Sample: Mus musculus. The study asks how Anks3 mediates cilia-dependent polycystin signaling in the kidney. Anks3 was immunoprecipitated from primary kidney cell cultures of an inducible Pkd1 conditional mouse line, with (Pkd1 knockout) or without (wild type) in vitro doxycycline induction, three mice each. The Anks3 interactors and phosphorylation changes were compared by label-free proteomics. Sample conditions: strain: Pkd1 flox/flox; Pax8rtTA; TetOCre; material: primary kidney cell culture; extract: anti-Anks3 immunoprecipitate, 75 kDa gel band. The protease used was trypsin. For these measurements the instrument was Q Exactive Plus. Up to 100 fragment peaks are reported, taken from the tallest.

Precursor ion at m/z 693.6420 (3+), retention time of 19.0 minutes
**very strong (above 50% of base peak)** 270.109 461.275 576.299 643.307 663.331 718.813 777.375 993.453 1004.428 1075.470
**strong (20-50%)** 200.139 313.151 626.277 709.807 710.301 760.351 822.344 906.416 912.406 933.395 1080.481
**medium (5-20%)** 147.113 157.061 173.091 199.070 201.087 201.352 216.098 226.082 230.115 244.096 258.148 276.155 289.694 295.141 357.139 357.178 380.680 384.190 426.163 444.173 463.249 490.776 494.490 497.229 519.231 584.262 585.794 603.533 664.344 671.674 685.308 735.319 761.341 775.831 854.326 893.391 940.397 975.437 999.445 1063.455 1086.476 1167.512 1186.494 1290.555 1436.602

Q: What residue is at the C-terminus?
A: Lysine, written K.

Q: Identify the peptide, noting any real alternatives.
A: AKAEENPGDSSSENSN[Deamidated]GKEK
Confidence: 99%

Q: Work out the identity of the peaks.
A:
y1 147.113
y2 276.155
y4 461.275
y5 576.299
y6 663.331
y7 777.375
y8 906.416
y9 993.453
y9++ 497.229
y10 1080.481
y11 1167.512
y11++ 584.262
y14 1436.602
y14++ 718.813
y15++ 775.831
y18++ 940.397
y19++ 1004.428
b2 200.139
b6 643.307
b9 912.406
b10 999.445
b11 1086.476
y2-H2O 258.148
y7-NH3 760.351
y7-NH3++ 380.680
y9-H2O 975.437
y10-NH3 1063.455
y14-H2O++ 709.807
y14-NH3++ 710.301
b6-NH3 626.277
b6-H2O++ 313.151
b18-H2O++ 893.391
AE-CO internal 173.091
AE internal 201.087
PGD internal 270.109
PGDS internal 357.139
AEEN internal 444.173

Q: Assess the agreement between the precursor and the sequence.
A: Calculated m/z 693.6418 implies an error of +0.3 ppm.

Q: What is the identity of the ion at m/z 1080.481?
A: Assignment for m/z 1080.481: y10, i.e. the last 10 residues (SSENSNGKEK), charge 1+.